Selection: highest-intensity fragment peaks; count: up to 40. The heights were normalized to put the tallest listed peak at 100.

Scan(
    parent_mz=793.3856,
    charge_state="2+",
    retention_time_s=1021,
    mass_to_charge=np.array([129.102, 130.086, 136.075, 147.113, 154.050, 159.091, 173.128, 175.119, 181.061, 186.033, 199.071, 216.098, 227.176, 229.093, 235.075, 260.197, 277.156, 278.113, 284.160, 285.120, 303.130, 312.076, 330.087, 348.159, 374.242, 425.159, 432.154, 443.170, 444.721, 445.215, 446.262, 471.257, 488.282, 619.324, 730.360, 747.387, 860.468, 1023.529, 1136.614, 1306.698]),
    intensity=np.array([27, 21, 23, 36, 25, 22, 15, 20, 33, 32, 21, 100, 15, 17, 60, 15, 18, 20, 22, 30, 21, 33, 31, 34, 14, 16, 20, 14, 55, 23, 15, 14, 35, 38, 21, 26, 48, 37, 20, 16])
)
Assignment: SQSM(+15.99)LYLQMNNLK (99%)
Mods: oxidation on M4
Molecular formula: C67H112N18O22S2
Theoretical neutral mass: 1584.7640 Da
Explained intensity: 63%
Cleavages seen: 11 of 12
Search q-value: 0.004
Measured neutral mass: 1584.757 Da
Assignments:
y1-H2O 129.102
y1-NH3 130.086
imm Y 136.075
y1 147.113
b2-NH3 199.071
b2 216.098
internal-NN 229.093
internal-SM(+15.99) 235.075
y2 260.197
internal-LY 277.156
b3-H2O 285.120
b3 303.130
internal-SM(+15.99)L 348.159
y3 374.242
b4-H2O 432.154
y4-NH3 471.257
y4 488.282
y5 619.324
y6-NH3 730.360
y6 747.387
y7 860.468
y8 1023.529
y9 1136.614

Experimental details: Proteolysis: trypsin. Note that the data were acquired on Q Exactive with HCD fragmentation.